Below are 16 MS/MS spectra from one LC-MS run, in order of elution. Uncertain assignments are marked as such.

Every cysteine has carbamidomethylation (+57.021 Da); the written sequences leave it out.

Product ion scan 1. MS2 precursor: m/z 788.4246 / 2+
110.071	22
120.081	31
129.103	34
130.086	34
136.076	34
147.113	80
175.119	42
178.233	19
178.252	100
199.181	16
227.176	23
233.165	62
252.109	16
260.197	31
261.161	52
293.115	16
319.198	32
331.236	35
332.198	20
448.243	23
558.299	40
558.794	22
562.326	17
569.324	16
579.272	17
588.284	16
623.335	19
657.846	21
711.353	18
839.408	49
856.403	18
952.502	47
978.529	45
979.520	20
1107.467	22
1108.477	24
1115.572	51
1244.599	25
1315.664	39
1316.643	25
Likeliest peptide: LFAQHNQIYEAIK via the M+1 peak 99%
Neutral mass: 1574.835 Da (M+1 peak) | Stretches of unproven order: L1-F2
Annotated peaks:
110.071	22	imm H
120.081	31	imm F
129.103	34	y1-H2O
130.086	34	y1-NH3
136.076	34	imm Y
147.113	80	y1
175.119	42	n/a
178.233	19	n/a
178.252	100	n/a
199.181	16	n/a
227.176	23	n/a
233.165	62	a2
252.109	16	HN internal
260.197	31	y2
261.161	52	b2
293.115	16	YE internal
319.198	32	n/a
331.236	35	y3
332.198	20	b3
448.243	23	n/a
558.299	40	y9(2+)
558.794	22	n/a
562.326	17	n/a
569.324	16	n/a
579.272	17	n/a
588.284	16	n/a
623.335	19	y5
657.846	21	y11(2+)
711.353	18	b6
839.408	49	b7
856.403	18	n/a
952.502	47	b8
978.529	45	y8
979.520	20	n/a
1107.467	22	n/a
1108.477	24	n/a
1115.572	51	b9
1244.599	25	b10
1315.664	39	b11
1316.643	25	n/a

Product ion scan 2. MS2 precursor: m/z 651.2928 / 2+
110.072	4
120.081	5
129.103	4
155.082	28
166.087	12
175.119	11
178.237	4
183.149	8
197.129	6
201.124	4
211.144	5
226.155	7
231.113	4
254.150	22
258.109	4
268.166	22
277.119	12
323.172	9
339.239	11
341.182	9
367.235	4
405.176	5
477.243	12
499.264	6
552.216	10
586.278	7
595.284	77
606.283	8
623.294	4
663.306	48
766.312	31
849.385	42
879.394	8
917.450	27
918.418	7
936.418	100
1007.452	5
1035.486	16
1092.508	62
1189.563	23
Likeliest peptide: HADNNVDIQEF 90%
Precursor mass error: +2.0 ppm | Neutral mass: 1300.571 Da | Stretches of unproven order: H1-N5, V6-D7
Annotated peaks:
110.072	4	imm H
120.081	5	imm F
129.103	4	n/a
155.082	28	n/a
166.087	12	y1
175.119	11	n/a
178.237	4	n/a
183.149	8	n/a
197.129	6	n/a
201.124	4	n/a
211.144	5	n/a
226.155	7	n/a
231.113	4	n/a
254.150	22	n/a
258.109	4	n/a
268.166	22	n/a
277.119	12	y2-H2O
323.172	9	n/a
339.239	11	n/a
341.182	9	n/a
367.235	4	n/a
405.176	5	y3-H2O
477.243	12	n/a
499.264	6	n/a
552.216	10	b5
586.278	7	n/a
595.284	77	n/a
606.283	8	n/a
623.294	4	n/a
663.306	48	n/a
766.312	31	b7
849.385	42	n/a
879.394	8	b8
917.450	27	n/a
918.418	7	n/a
936.418	100	n/a
1007.452	5	b9
1035.486	16	n/a
1092.508	62	n/a
1189.563	23	n/a

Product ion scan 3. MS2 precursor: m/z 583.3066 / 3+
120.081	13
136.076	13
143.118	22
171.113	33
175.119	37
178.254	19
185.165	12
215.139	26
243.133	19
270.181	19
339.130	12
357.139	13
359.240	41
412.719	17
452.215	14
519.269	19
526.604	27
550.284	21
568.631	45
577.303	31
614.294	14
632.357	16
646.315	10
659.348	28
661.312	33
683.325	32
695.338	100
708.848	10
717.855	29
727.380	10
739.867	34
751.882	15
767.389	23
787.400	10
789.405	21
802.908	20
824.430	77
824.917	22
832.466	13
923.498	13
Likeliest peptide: VAVIGSGPAGLTAAADLAR, carrying a calcium ion in place of two protons (+37.947 Da) at an undetermined site 40%
Neutral mass: 1746.898 Da
Annotated peaks:
120.081	13	n/a
136.076	13	n/a
143.118	22	a2
171.113	33	b2
175.119	37	y1
178.254	19	n/a
185.165	12	n/a
215.139	26	n/a
243.133	19	n/a
270.181	19	b3
339.130	12	n/a
357.139	13	n/a
359.240	41	y3
412.719	17	n/a
452.215	14	n/a
519.269	19	n/a
526.604	27	y17(3+)
550.284	21	y18(3+)
568.631	45	n/a
577.303	31	parent-H2O(3+)
614.294	14	n/a
632.357	16	n/a
646.315	10	n/a
659.348	28	n/a
661.312	33	n/a
683.325	32	y15(2+)
695.338	100	n/a
708.848	10	n/a
717.855	29	n/a
727.380	10	n/a
739.867	34	y16(2+)
751.882	15	n/a
767.389	23	n/a
787.400	10	n/a
789.405	21	y17(2+)
802.908	20	n/a
824.430	77	n/a
824.917	22	y18(2+)
832.466	13	n/a
923.498	13	n/a

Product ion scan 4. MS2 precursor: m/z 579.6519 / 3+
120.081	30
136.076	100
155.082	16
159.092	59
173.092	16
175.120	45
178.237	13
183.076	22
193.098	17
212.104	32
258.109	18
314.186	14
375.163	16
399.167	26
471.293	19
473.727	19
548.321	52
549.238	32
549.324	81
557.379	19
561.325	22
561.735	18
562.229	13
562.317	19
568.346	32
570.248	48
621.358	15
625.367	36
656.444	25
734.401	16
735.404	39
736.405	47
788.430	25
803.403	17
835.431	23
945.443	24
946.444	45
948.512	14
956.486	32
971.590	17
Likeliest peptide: GEALDHVLLYGPPGLGK via the M+1 peak 90%
Neutral mass: 1735.934 Da (M+1 peak) | Stretches of unproven order: G1-A3, L4-L8, P13-K17
Annotated peaks:
120.081	30	n/a
136.076	100	imm Y
155.082	16	n/a
159.092	59	n/a
173.092	16	n/a
175.120	45	n/a
178.237	13	n/a
183.076	22	n/a
193.098	17	n/a
212.104	32	n/a
258.109	18	b3
314.186	14	n/a
375.163	16	n/a
399.167	26	n/a
471.293	19	y5
473.727	19	n/a
548.321	52	n/a
549.238	32	n/a
549.324	81	n/a
557.379	19	n/a
561.325	22	n/a
561.735	18	n/a
562.229	13	n/a
562.317	19	n/a
568.346	32	y6
570.248	48	n/a
621.358	15	n/a
625.367	36	y7
656.444	25	n/a
734.401	16	n/a
735.404	39	n/a
736.405	47	n/a
788.430	25	y8
803.403	17	n/a
835.431	23	b8
945.443	24	n/a
946.444	45	n/a
948.512	14	b9
956.486	32	n/a
971.590	17	n/a

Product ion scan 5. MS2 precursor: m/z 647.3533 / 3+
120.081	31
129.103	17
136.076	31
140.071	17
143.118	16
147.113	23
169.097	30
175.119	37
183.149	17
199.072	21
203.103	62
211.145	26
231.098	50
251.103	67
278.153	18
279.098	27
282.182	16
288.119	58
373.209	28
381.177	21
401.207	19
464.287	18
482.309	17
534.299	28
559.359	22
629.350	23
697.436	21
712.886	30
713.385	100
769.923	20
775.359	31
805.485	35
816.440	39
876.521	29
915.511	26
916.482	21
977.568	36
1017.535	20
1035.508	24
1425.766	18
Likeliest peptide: TEGIIPALESSHAVALAMK via the M+2 peak 90%
Neutral mass: 1939.038 Da (M+2 peak) | Stretches of unproven order: T1-E2, P6-A17
Annotated peaks:
120.081	31	n/a
129.103	17	y1-H2O
136.076	31	n/a
140.071	17	n/a
143.118	16	n/a
147.113	23	y1
169.097	30	n/a
175.119	37	n/a
183.149	17	n/a
199.072	21	n/a
203.103	62	a2
211.145	26	n/a
231.098	50	b2
251.103	67	n/a
278.153	18	y2
279.098	27	n/a
282.182	16	IPA internal
288.119	58	b3
373.209	28	a4
381.177	21	n/a
401.207	19	b4
464.287	18	n/a
482.309	17	n/a
534.299	28	n/a
559.359	22	n/a
629.350	23	n/a
697.436	21	n/a
712.886	30	y14(2+)
713.385	100	y14(2+) 13C
769.923	20	n/a
775.359	31	n/a
805.485	35	n/a
816.440	39	n/a
876.521	29	n/a
915.511	26	n/a
916.482	21	n/a
977.568	36	n/a
1017.535	20	n/a
1035.508	24	n/a
1425.766	18	n/a

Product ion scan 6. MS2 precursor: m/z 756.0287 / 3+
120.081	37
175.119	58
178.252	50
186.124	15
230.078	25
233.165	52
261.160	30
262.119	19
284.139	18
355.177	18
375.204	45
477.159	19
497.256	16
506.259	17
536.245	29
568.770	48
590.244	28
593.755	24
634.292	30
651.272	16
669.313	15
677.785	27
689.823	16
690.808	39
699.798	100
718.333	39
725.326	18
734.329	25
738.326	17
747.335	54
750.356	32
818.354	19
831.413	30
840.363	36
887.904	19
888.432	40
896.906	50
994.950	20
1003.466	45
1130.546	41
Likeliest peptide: LFNVLGEPIDNQGPVETTER and a calcium ion in place of two protons (+37.947 Da), position not fixed by the fragments 40%
Neutral mass: 2265.064 Da
Annotated peaks:
120.081	37	imm F
175.119	58	y1
178.252	50	n/a
186.124	15	n/a
230.078	25	DN internal
233.165	52	a2
261.160	30	b2
262.119	19	FN internal
284.139	18	n/a
355.177	18	n/a
375.204	45	b3
477.159	19	n/a
497.256	16	n/a
506.259	17	y4
536.245	29	n/a
568.770	48	n/a
590.244	28	n/a
593.755	24	n/a
634.292	30	n/a
651.272	16	n/a
669.313	15	y18(3+)
677.785	27	n/a
689.823	16	n/a
690.808	39	n/a
699.798	100	n/a
718.333	39	y19(3+)
725.326	18	n/a
734.329	25	n/a
738.326	17	n/a
747.335	54	n/a
750.356	32	parent-NH3(3+)
818.354	19	n/a
831.413	30	y7
840.363	36	y15(2+)
887.904	19	y16-H2O(2+)
888.432	40	n/a
896.906	50	y16(2+)
994.950	20	y18-NH3(2+)
1003.466	45	y18(2+)
1130.546	41	y10

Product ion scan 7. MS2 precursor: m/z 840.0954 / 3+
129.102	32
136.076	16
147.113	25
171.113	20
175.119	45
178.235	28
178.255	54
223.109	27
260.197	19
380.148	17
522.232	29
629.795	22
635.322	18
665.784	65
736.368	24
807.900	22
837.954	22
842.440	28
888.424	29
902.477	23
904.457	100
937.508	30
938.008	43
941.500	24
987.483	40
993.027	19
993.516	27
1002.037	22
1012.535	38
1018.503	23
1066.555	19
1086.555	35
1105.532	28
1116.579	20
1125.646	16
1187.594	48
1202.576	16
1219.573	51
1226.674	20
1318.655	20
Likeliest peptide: ALKEEGMEVVLVNSNPATIMTDR via the M+1 peak 99%
Neutral mass: 2517.264 Da (M+1 peak) | Stretches of unproven order: A1-E8, P16-A17, M20-D22
Annotated peaks:
129.102	32	n/a
136.076	16	n/a
147.113	25	n/a
171.113	20	n/a
175.119	45	y1
178.235	28	n/a
178.255	54	n/a
223.109	27	n/a
260.197	19	n/a
380.148	17	n/a
522.232	29	y4
629.795	22	n/a
635.322	18	y5
665.784	65	n/a
736.368	24	y6
807.900	22	n/a
837.954	22	n/a
842.440	28	n/a
888.424	29	b8
902.477	23	n/a
904.457	100	y8
937.508	30	n/a
938.008	43	n/a
941.500	24	n/a
987.483	40	b9
993.027	19	n/a
993.516	27	n/a
1002.037	22	n/a
1012.535	38	n/a
1018.503	23	y9
1066.555	19	n/a
1086.555	35	b10
1105.532	28	y10
1116.579	20	n/a
1125.646	16	n/a
1187.594	48	n/a
1202.576	16	n/a
1219.573	51	y11
1226.674	20	n/a
1318.655	20	y12

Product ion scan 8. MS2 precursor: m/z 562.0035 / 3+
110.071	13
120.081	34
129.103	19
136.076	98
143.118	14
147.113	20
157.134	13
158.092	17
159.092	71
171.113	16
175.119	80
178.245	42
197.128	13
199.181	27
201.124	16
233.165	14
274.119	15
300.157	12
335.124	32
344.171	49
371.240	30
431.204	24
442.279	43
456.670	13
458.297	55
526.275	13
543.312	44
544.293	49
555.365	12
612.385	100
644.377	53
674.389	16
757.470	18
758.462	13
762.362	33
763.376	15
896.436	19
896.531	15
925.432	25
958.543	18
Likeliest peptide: GKDLLFIGGGIGLAPVR via the M+1 peak 99%
Neutral mass: 1682.989 Da (M+1 peak) | Stretches of unproven order: G1-F6, P15-V16
Annotated peaks:
110.071	13	n/a
120.081	34	imm F
129.103	19	n/a
136.076	98	n/a
143.118	14	n/a
147.113	20	n/a
157.134	13	n/a
158.092	17	y1-NH3
159.092	71	n/a
171.113	16	n/a
175.119	80	y1
178.245	42	n/a
197.128	13	n/a
199.181	27	n/a
201.124	16	n/a
233.165	14	n/a
274.119	15	n/a
300.157	12	n/a
335.124	32	n/a
344.171	49	n/a
371.240	30	y3
431.204	24	n/a
442.279	43	y4
456.670	13	n/a
458.297	55	n/a
526.275	13	n/a
543.312	44	n/a
544.293	49	n/a
555.365	12	y5
612.385	100	y6
644.377	53	n/a
674.389	16	b6
757.470	18	n/a
758.462	13	n/a
762.362	33	n/a
763.376	15	n/a
896.436	19	n/a
896.531	15	y10
925.432	25	n/a
958.543	18	b10

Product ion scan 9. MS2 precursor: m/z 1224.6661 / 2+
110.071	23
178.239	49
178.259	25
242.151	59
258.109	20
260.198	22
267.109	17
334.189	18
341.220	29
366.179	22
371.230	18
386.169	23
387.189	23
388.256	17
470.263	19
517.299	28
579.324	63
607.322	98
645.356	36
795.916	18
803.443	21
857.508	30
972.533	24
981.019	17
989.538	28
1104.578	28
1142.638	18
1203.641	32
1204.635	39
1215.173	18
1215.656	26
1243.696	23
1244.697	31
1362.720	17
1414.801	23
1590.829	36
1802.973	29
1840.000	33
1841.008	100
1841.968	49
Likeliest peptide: IQVEHPVTEAVTGIDLVQEQIK via the M+2 peak 99%
Neutral mass: 2447.318 Da (M+2 peak) | Stretches of unproven order: I1-Q2, P6-V7, T8-A10, G13-I14, L16-V17, I21-K22
Annotated peaks:
110.071	23	imm H
178.239	49	n/a
178.259	25	n/a
242.151	59	b2
258.109	20	QE internal
260.198	22	y2
267.109	17	EH internal
334.189	18	HPV internal
341.220	29	b3
366.179	22	VEH internal
371.230	18	y3-NH3
386.169	23	QEQ internal
387.189	23	TGID internal
388.256	17	y3
470.263	19	b4
517.299	28	y4
579.324	63	a5
607.322	98	b5
645.356	36	y5
795.916	18	n/a
803.443	21	b7
857.508	30	y7
972.533	24	y8
981.019	17	n/a
989.538	28	n/a
1104.578	28	b10
1142.638	18	y10
1203.641	32	b11
1204.635	39	b11 13C
1215.173	18	n/a
1215.656	26	n/a
1243.696	23	y11
1244.697	31	y11 13C
1362.720	17	n/a
1414.801	23	n/a
1590.829	36	n/a
1802.973	29	n/a
1840.000	33	y17
1841.008	100	y17 13C
1841.968	49	n/a

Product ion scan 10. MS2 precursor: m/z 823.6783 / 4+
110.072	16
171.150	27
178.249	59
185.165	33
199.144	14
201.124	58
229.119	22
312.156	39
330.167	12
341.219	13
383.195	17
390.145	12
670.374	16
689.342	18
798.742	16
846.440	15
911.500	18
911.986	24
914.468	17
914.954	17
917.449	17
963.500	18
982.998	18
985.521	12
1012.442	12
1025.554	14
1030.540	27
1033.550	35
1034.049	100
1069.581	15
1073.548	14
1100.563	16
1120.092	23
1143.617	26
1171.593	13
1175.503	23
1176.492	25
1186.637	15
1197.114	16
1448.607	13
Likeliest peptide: LVQTLENTPAFIHGGPFANIAHGCNSIIATK 90%
Precursor mass error: -0.9 ppm | Neutral mass: 3290.684 Da | Stretches of unproven order: L1-Q3, T4-T8, P9-I12, G14-F17, A18-I20, G23-K31
Annotated peaks:
110.072	16	imm H
171.150	27	n/a
178.249	59	n/a
185.165	33	a2
199.144	14	n/a
201.124	58	n/a
229.119	22	n/a
312.156	39	n/a
330.167	12	n/a
341.219	13	b3
383.195	17	n/a
390.145	12	n/a
670.374	16	n/a
689.342	18	n/a
798.742	16	n/a
846.440	15	n/a
911.500	18	n/a
911.986	24	b17(2+)
914.468	17	y18(2+)
914.954	17	n/a
917.449	17	n/a
963.500	18	y9
982.998	18	y19(2+)
985.521	12	n/a
1012.442	12	n/a
1025.554	14	n/a
1030.540	27	y20-H2O(2+)
1033.550	35	n/a
1034.049	100	n/a
1069.581	15	n/a
1073.548	14	n/a
1100.563	16	y10
1120.092	23	n/a
1143.617	26	n/a
1171.593	13	y11
1175.503	23	n/a
1176.492	25	n/a
1186.637	15	n/a
1197.114	16	y23(2+)
1448.607	13	n/a

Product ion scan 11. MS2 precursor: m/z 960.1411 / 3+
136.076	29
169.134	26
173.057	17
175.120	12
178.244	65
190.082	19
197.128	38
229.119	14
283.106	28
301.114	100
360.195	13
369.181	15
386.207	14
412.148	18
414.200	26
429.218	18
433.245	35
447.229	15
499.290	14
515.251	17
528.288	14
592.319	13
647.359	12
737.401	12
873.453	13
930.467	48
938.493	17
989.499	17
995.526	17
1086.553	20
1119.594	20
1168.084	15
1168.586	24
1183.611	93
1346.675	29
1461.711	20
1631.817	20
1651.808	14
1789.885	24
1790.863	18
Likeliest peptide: N(+0.98)GQIEPVYSVSAGLDYPGVGPEHSYLK via the M+1 peak 85%
Neutral mass: 2877.401 Da (M+1 peak) | Stretches of unproven order: N1-G2, P6-V10, S11-A12, G13-L14, G18-V19, P21-E22, H23-K27
Annotated peaks:
136.076	29	imm Y
169.134	26	PV-CO internal
173.057	17	b2
175.120	12	n/a
178.244	65	n/a
190.082	19	n/a
197.128	38	PV internal
229.119	14	LD internal
283.106	28	b3-H2O
301.114	100	b3
360.195	13	PVY internal
369.181	15	n/a
386.207	14	a4
412.148	18	n/a
414.200	26	b4
429.218	18	n/a
433.245	35	n/a
447.229	15	PVYS internal
499.290	14	n/a
515.251	17	n/a
528.288	14	n/a
592.319	13	y11(2+)
647.359	12	y5
737.401	12	n/a
873.453	13	y7
930.467	48	y8
938.493	17	n/a
989.499	17	n/a
995.526	17	n/a
1086.553	20	y10
1119.594	20	n/a
1168.084	15	y22(2+)
1168.586	24	y22(2+) 13C
1183.611	93	y11
1346.675	29	y12
1461.711	20	y13
1631.817	20	y15
1651.808	14	n/a
1789.885	24	y17
1790.863	18	n/a

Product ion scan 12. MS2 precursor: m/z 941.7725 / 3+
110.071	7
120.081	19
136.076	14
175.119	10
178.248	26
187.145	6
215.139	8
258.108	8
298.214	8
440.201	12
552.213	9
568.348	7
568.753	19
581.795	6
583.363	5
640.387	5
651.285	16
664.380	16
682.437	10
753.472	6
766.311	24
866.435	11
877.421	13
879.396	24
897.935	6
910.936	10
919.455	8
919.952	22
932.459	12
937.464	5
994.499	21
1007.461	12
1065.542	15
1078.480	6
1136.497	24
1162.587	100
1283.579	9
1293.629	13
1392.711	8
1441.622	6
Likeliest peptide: HADNNVDIQEFM(+15.99)VMPAGASDFASALR via the M+1 peak 98%
Neutral mass: 2822.296 Da (M+1 peak) | Stretches of unproven order: H1-N5, S19-D20, F21-L25
Annotated peaks:
110.071	7	imm H
120.081	19	imm F
136.076	14	n/a
175.119	10	y1
178.248	26	n/a
187.145	6	n/a
215.139	8	n/a
258.108	8	QE internal
298.214	8	n/a
440.201	12	b8(2+)
552.213	9	b5
568.348	7	n/a
568.753	19	b10(2+)
581.795	6	y12(2+)
583.363	5	n/a
640.387	5	n/a
651.285	16	b6
664.380	16	y6
682.437	10	n/a
753.472	6	n/a
766.311	24	b7
866.435	11	y8
877.421	13	n/a
879.396	24	b8
897.935	6	n/a
910.936	10	n/a
919.455	8	y9-H2O
919.952	22	n/a
932.459	12	n/a
937.464	5	y9
994.499	21	y10
1007.461	12	b9
1065.542	15	y11
1078.480	6	n/a
1136.497	24	b10
1162.587	100	y12
1283.579	9	b11
1293.629	13	y13
1392.711	8	y14
1441.622	6	n/a

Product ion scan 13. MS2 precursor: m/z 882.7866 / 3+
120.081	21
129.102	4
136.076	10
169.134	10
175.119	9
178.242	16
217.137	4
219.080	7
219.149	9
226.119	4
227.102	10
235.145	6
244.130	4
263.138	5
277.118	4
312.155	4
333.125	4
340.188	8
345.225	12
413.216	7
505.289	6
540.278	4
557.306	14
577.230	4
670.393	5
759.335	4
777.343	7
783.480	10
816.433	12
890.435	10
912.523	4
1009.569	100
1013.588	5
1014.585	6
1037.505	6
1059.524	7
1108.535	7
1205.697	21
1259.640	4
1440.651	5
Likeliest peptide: SMDKDSILFAM(+15.99)ANPVPEILPDVAR via the M+1 peak 99%
From protein: Malate dehydrogenase (Oxaloacetate decarboxylating) (Moth_0401, Q2RLF4) | Neutral mass: 2645.338 Da (M+1 peak) | Stretches of unproven order: S1-M2, D3-D5, S6-I7, M11-N13, P14-V15, P20-D21, V22-A23
Annotated peaks:
120.081	21	imm F
129.102	4	n/a
136.076	10	n/a
169.134	10	n/a
175.119	9	y1
178.242	16	n/a
217.137	4	n/a
219.080	7	b2
219.149	9	n/a
226.119	4	n/a
227.102	10	PE internal
235.145	6	n/a
244.130	4	DK internal
263.138	5	n/a
277.118	4	n/a
312.155	4	PDV internal
333.125	4	M(+15.99)AN internal
340.188	8	PEI internal
345.225	12	y3
413.216	7	n/a
505.289	6	y9(2+)
540.278	4	y5-NH3
557.306	14	y5
577.230	4	b5
670.393	5	y6
759.335	4	b7-H2O
777.343	7	b7
783.480	10	y7
816.433	12	n/a
890.435	10	b8
912.523	4	y8
1009.569	100	y9
1013.588	5	n/a
1014.585	6	n/a
1037.505	6	b9
1059.524	7	n/a
1108.535	7	b10
1205.697	21	y11
1259.640	4	n/a
1440.651	5	b13

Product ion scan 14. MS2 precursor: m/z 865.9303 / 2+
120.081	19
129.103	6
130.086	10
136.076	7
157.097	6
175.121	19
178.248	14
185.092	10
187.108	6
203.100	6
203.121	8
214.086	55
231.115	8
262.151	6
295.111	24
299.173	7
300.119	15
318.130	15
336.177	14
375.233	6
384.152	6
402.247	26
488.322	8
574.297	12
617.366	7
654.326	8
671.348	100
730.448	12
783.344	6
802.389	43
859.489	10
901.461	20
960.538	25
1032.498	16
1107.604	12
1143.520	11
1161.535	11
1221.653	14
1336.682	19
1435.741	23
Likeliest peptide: FM(+15.99)VDNFTELELLSR via the M+1 peak 99%
Neutral mass: 1729.846 Da (M+1 peak) | Stretches of unproven order: F1-M2
Annotated peaks:
120.081	19	imm F
129.103	6	n/a
130.086	10	n/a
136.076	7	n/a
157.097	6	n/a
175.121	19	y1
178.248	14	n/a
185.092	10	n/a
187.108	6	n/a
203.100	6	n/a
203.121	8	n/a
214.086	55	n/a
231.115	8	b2-CH4SO
262.151	6	y2
295.111	24	b2
299.173	7	n/a
300.119	15	n/a
318.130	15	n/a
336.177	14	n/a
375.233	6	y3
384.152	6	n/a
402.247	26	n/a
488.322	8	y4
574.297	12	n/a
617.366	7	y5
654.326	8	n/a
671.348	100	n/a
730.448	12	y6
783.344	6	n/a
802.389	43	n/a
859.489	10	y7
901.461	20	n/a
960.538	25	y8
1032.498	16	n/a
1107.604	12	y9
1143.520	11	n/a
1161.535	11	n/a
1221.653	14	y10
1336.682	19	y11
1435.741	23	y12

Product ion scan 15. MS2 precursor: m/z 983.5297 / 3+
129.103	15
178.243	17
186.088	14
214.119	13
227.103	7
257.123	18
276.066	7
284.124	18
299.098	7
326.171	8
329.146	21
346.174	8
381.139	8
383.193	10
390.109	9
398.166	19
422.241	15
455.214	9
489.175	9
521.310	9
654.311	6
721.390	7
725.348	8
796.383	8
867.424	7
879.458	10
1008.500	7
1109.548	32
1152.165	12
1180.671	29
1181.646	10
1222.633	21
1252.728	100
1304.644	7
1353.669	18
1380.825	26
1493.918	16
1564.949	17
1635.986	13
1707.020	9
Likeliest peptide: VNDCVGPEVEAAAAALKPGEVLLLENLR via the M+1 peak 90%
Neutral mass: 2947.567 Da (M+1 peak) | Stretches of unproven order: V1-N2, P7-A12, P18-R28
Annotated peaks:
129.103	15	n/a
178.243	17	n/a
186.088	14	n/a
214.119	13	b2
227.103	7	PE internal
257.123	18	n/a
276.066	7	DC internal
284.124	18	GPE internal
299.098	7	n/a
326.171	8	PEV internal
329.146	21	b3
346.174	8	n/a
381.139	8	n/a
383.193	10	VGPE internal
390.109	9	NDC internal
398.166	19	n/a
422.241	15	n/a
455.214	9	PEVE internal
489.175	9	b4
521.310	9	n/a
654.311	6	n/a
721.390	7	n/a
725.348	8	n/a
796.383	8	n/a
867.424	7	n/a
879.458	10	n/a
1008.500	7	n/a
1109.548	32	n/a
1152.165	12	y22(2+)
1180.671	29	y23(2+)
1181.646	10	n/a
1222.633	21	n/a
1252.728	100	y11
1304.644	7	n/a
1353.669	18	n/a
1380.825	26	y12
1493.918	16	y13
1564.949	17	y14
1635.986	13	y15
1707.020	9	y16

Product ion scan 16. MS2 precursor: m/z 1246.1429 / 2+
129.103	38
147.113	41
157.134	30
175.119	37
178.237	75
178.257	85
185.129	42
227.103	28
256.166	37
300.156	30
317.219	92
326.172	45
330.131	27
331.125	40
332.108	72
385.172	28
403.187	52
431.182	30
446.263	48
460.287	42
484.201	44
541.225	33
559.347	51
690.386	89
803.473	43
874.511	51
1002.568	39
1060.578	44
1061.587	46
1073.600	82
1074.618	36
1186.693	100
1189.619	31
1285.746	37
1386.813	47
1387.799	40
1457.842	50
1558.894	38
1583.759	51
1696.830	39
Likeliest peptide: TN(+0.98)DVAGDGTTTATVLAQAIMLEGLK 65% / TNDVAGDGTTTATVLAQAIMLEGLK via the M+1 peak 25%
The 1 Da shift has two readings: isotope or deamidation.
Neutral mass: 2490.271 Da
Annotated peaks for the leading candidate:
129.103	38	y1-H2O
147.113	41	y1
157.134	30	LA-CO internal
175.119	37	n/a
178.237	75	n/a
178.257	85	n/a
185.129	42	LA internal
227.103	28	n/a
256.166	37	n/a
300.156	30	LEG internal
317.219	92	y3
326.172	45	n/a
330.131	27	N(+0.98)DV internal
331.125	40	GDGT internal
332.108	72	b3
385.172	28	n/a
403.187	52	a4
431.182	30	b4
446.263	48	y4
460.287	42	n/a
484.201	44	b5-H2O
541.225	33	b6-H2O
559.347	51	y5
690.386	89	y6
803.473	43	y7
874.511	51	y8
1002.568	39	y9
1060.578	44	n/a
1061.587	46	n/a
1073.600	82	y10
1074.618	36	n/a
1186.693	100	y11
1189.619	31	n/a
1285.746	37	y12
1386.813	47	y13
1387.799	40	n/a
1457.842	50	y14
1558.894	38	y15
1583.759	51	n/a
1696.830	39	n/a

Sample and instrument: The sample comes from Moorella thermoacetica ATCC 39073. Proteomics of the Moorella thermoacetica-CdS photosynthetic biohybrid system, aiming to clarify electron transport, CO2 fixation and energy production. Experimental condition: strain: ATCC 39073. Enzyme: trypsin. The peptide ions were fragmented by HCD; the mass spectrometer was Orbitrap Fusion Lumos.